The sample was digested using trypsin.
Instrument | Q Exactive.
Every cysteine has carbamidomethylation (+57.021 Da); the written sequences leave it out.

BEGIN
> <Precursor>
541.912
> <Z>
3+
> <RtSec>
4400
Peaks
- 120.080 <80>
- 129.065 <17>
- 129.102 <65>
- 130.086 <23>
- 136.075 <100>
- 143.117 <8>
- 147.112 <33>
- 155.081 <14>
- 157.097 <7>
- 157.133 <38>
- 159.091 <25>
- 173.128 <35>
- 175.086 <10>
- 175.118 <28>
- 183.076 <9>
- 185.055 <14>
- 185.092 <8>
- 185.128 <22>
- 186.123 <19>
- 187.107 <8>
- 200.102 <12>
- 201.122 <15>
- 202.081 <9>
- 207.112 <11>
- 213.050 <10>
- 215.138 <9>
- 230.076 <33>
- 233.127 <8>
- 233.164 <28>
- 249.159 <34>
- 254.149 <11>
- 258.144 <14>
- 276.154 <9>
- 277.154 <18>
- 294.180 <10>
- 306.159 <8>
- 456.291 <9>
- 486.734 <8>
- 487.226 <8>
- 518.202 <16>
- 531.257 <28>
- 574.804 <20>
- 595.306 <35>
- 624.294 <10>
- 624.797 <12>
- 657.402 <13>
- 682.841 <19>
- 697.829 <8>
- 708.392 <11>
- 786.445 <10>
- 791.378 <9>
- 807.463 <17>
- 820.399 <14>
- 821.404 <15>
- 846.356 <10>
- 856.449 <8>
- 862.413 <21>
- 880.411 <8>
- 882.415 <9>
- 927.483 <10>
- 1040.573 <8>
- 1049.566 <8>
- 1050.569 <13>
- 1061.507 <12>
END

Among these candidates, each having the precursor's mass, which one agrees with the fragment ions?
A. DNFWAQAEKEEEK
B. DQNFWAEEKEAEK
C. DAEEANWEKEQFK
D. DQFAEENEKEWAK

Option A, DNFWAQAEKEEEK.

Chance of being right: 0.99
Ions assigned:
y1+ 147.112
y2+ 276.154
y6+ 791.378
y7+ 862.413
y9+ 1061.507
y9++ 531.257
y10++ 624.294
y11++ 697.829
b2+ 230.076
y1-H2O+ 129.102
y1-NH3+ 130.086
y2-H2O+ 258.144
y8-H2O++ 486.734
y8-NH3++ 487.226
b2-NH3+ 213.050
a2+ 202.081
imm F 120.080
imm W 159.091
y10++ M+1 624.797